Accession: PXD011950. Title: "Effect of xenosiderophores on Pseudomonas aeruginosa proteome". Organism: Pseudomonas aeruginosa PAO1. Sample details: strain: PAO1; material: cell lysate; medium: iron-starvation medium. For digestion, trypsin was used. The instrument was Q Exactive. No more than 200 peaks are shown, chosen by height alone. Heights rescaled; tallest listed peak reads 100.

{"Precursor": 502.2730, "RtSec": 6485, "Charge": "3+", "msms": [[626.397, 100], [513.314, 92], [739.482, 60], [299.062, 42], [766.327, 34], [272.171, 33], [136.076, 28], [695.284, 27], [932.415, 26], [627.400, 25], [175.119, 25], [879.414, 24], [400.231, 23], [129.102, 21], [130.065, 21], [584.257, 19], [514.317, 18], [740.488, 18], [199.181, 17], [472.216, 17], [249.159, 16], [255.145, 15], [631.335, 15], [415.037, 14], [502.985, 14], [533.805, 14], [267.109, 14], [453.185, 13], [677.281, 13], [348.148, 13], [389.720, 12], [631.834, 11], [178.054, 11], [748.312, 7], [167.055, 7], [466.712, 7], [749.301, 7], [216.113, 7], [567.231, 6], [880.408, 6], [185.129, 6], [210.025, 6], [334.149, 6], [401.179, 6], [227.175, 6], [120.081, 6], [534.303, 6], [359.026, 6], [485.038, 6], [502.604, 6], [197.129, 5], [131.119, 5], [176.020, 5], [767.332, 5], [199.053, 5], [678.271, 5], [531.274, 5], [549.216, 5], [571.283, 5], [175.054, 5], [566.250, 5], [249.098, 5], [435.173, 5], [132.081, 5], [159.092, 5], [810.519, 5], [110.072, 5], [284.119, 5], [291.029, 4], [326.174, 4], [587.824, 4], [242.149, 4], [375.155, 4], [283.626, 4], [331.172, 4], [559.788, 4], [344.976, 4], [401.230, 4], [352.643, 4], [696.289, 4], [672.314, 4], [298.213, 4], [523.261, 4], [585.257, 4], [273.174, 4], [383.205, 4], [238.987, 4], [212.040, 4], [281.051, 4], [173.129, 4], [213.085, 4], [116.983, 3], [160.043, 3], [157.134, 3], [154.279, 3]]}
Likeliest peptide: EHWNQALLLQPR (very strong)
Modifications: none
Precursor mass error: +1.7 ppm
Cleavages seen: 10 of 11
From protein: PvdL (pvdL, Q9I157)
Taxon: Pseudomonas aeruginosa
Annotation: 626.397 -> y(5); 513.314 -> y(4); 739.482 -> y(6); 766.327 -> b(6); 272.171 -> y(2); 695.284 -> b(5); 627.400 -> y(5) 13C; 175.119 -> y(1); 879.414 -> b(7); 400.231 -> y(3); 514.317 -> y(4) 13C; 740.488 -> y(6) 13C; 199.181 -> LL-28 internal; 255.145 -> y(2)-17; 267.109 -> b(2); 453.185 -> b(3); 677.281 -> b(5)-18; 348.148 -> b(5)^2+; 748.312 -> b(6)-18; 749.301 -> b(6)-17; 567.231 -> b(4); 185.129 -> AL internal; 227.175 -> LL internal; 767.332 -> b(6) 13C; 549.216 -> b(4)-18; 566.250 -> HWNQ internal; 249.098 -> b(2)-18; 435.173 -> b(3)-18; 159.092 -> imm W; 810.519 -> y(7); 110.072 -> imm H; 284.119 -> b(4)^2+; 242.149 -> LQ internal; 375.155 -> b(6)-17^2+; 696.289 -> b(5) 13C; 298.213 -> ALL internal; 273.174 -> y(2) 13C; 383.205 -> y(3)-17; 157.134 -> AL-28 internal